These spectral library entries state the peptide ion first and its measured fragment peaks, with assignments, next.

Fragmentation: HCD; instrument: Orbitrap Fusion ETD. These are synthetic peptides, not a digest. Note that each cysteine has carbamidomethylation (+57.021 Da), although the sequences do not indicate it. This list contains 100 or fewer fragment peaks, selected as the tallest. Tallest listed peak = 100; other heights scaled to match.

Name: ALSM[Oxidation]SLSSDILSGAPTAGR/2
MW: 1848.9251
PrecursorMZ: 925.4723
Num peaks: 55
108.044 4
109.651 4
110.071 8
120.080 6
121.182 5
129.102 18
136.075 13
147.112 8
157.133 9 a2+
171.565 6
175.119 6 y1+
178.208 26
178.227 12
183.148 8
185.091 5
185.164 6
194.495 5
197.129 5
211.144 7
219.115 7
232.140 7 y2+
235.073 7 int SM[Oxidation]
244.167 8 a3+
254.148 12 b3-H2O+
272.161 7 b3+
284.126 8
303.176 9 y3+
304.096 10
322.175 6
387.205 8 y4-NH3+
417.180 10
419.194 7 b4+
488.213 10 b5-H2O+
501.278 84 y5+
572.317 10 y6+
573.295 9
580.307 8
629.337 49 y7+
716.370 70 y8+
717.357 7
811.423 11
829.455 71 y9+
861.463 8
897.436 8
915.959 10
942.538 32 y10+
1057.569 38 y11+
1079.560 8
1144.594 53 y12+
1176.643 10
1231.637 100 y13+
1293.636 12
1344.693 12
1431.737 27 y15+
1457.808 7
Estimated probability: 99%

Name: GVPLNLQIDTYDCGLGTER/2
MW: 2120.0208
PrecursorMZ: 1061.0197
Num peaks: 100
129.102 7 a2+
141.102 3
147.391 3
147.405 7
147.418 8
147.432 3
147.446 3
169.096 10
175.119 17 y1+
178.209 10
178.229 3
183.149 36 int PL-CO
200.139 9 int LN-CO
208.107 4
209.093 3
211.144 26 int PL
226.120 4
228.134 13 int LN
228.169 7
242.150 6 int LQ
254.150 19 b3+
297.193 3
304.160 5 y2+
325.186 100 int PLN
342.215 6
356.191 12 int NLQ
358.210 13
380.230 3
382.209 3
395.122 8
405.208 7 y3+
410.276 17
421.246 3
436.262 3
438.271 39 int PLNL
449.178 9
455.297 11
462.231 24 y4+
464.249 12 b5-NH3+
467.186 5
469.275 3 int LNLQ
472.250 8
481.272 6 b5+
495.290 3
498.277 3
504.283 3
542.193 6
549.302 14
566.251 8
566.333 32 int PLNLQ
575.312 6 y5+
577.332 9 b6-NH3+
594.360 7 b6+
613.233 3
632.338 15 y6+
662.388 5
679.412 14 int PLNLQI
694.398 24
705.393 6 b7-NH3+
714.377 6
722.420 3 b7+
755.334 3 y13-H2O++
792.366 50 y7+
794.434 8
829.401 8
841.467 7
907.391 26 y8+
974.470 15 y17-NH3++
982.978 28 y17++
983.474 47 y17++ 13C
997.478 3
1015.484 8
1026.480 3
1043.484 3
1044.462 3
1052.489 67 precursor-NH3++
1053.469 3
1070.453 23 y9+
1108.496 3
1117.577 8
1171.505 41 y10+
1232.612 6
1268.541 3
1269.526 3
1286.532 75 y11+
1379.674 7
1382.625 3
1399.614 55 y12+
1401.648 7
1409.624 3
1510.649 12 y13-NH3+
1527.680 30 y13+
1528.679 33 y13+ 13C
1539.695 10
1640.755 11 y14+
1641.765 13 y14+ 13C
1642.741 3 y14+ 13C2
1667.755 2
1754.786 7 y15+
1755.797 9 y15+ 13C
Estimated probability: 99%

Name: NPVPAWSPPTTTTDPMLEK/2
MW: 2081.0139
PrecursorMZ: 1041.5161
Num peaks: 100
129.102 1 y1-H2O+
141.102 2 int PA-CO
147.112 5 y1+
147.849 2
159.092 10 imm. W
169.097 10 int PA
178.219 6
184.107 5 a2+
195.076 11 b2-NH3+
197.128 2 int PV
206.127 2
212.079 2
212.103 49 b2+
212.138 1
229.100 4 int PM
252.134 22
258.145 4 y2-H2O+
268.164 2 int VPA
274.117 2 int WS
276.155 5 y2+
283.176 1 a3+
293.160 21 b3-H2O+
294.144 84 b3-NH3+
311.171 100 b3+
327.182 4
337.189 1
342.184 2 int PML
355.176 17 int PAW
365.216 1 int PVPA
379.196 1
389.239 6 y3+
391.197 2 b4-NH3+
408.223 4 b4+
414.212 5
424.195 11
442.209 28 int PAWS
452.228 1
462.234 2 b5-NH3+
469.218 4
471.228 5 int PMLE
479.260 6 b5+
489.240 1
539.258 5 int PAWSP
549.251 1
556.251 2
566.274 2
599.306 4 int PPTTTT
617.333 66 y5+
637.345 2 a6+
638.336 4 int PVPAWS
648.311 4 b6-NH3+
650.316 1
665.342 5 b6+
665.832 32 y12++
678.307 1
696.321 4
709.351 2 y13++
714.330 56
717.341 1
725.371 2
732.352 5 y6+
734.362 4 b7-H2O+
735.354 4
752.368 9 b7+
783.347 1
801.362 6
802.378 2 y14++
833.406 5 y7+
838.414 3
877.432 2 y16-H2O++
886.430 15 y16++
934.456 5 y8+
936.461 2
942.428 4
969.426 1
978.500 12
984.985 1
1009.981 1
1032.995 5 precursor-NH3++
1035.503 4 y9+
1055.506 5
1056.528 1
1136.542 2 y10+
1137.527 4
1155.532 20
1184.553 5
1233.609 13 y11+
1312.644 5 y12-H2O+
1330.656 72 y12+
1383.641 1
1400.676 2
1417.687 22 y13+
1603.781 4 y14+
1604.765 5 y14+ 13C
1626.727 1
1674.798 1 y15+
1753.845 1 y16-H2O+
1754.829 2 y16-NH3+
1771.867 19 y16+
1772.859 25 y16+ 13C
Estimated probability: 99%

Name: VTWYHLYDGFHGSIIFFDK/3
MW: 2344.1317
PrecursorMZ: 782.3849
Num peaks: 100
102.055 8
110.071 87 imm. H
120.081 73 imm. F
129.102 54 y1-H2O+
130.086 30 y1-NH3+
136.076 20 imm. Y
147.113 53 y1+
147.408 8
147.421 12
159.092 100 imm. W
173.128 43 a2+
178.222 15
183.149 8
185.092 21
201.123 45 b2+
204.134 19
211.144 9
215.139 17
223.155 19 int HL-CO
226.119 8
243.134 16
244.131 15 y2-H2O+
251.149 33 int HL
260.139 13 int TW-CO
262.141 60 y2+
274.139 93
288.136 16 int TW
301.128 26 int YH
322.154 18
330.167 18
359.172 17
369.191 55 b3-H2O+
387.203 8 b3+
394.211 8
409.208 55 y3+
414.213 22 int YHL
487.209 20 int WYH
506.224 13
523.267 8 y9-H2O++
532.284 56 y9++
556.276 59 y4+
599.299 25
634.326 36 y11++
653.650 15 y16+++
655.333 16
659.335 9 a5+
664.281 9
669.354 22 y5+
687.325 17 b5+
710.004 15
710.331 23 b11++
715.682 40 y17+++
716.341 32
733.321 8
738.849 15 b12++
739.337 15
749.367 25 y18+++
752.340 14
770.352 39
773.365 60 y13++
774.378 16
776.381 9 precursor-H2O+++
776.719 22 precursor-NH3+++
800.406 23 b6+
824.888 8
825.903 15
829.911 62 y14++
838.896 15 b14++
851.407 20
869.422 52
895.440 18 b15++
898.442 60 y15++
921.401 33
926.497 76 y8+
964.494 8
965.497 18
979.980 41 y16++
980.468 37 y16++ 13C
982.504 29
990.471 20
1034.480 14
1063.552 21 y9+
1073.015 15 y17++
1077.576 17
1078.527 21
1079.515 8
1093.519 18
1103.516 25
1111.536 17
1121.506 16
1135.532 15 b9+
1159.621 14
1176.634 15
1177.647 20
1268.651 8
1282.576 15 b10+
1290.754 27
1363.641 15
1382.676 8 y12+
1545.731 14 y13+
Estimated probability: 99%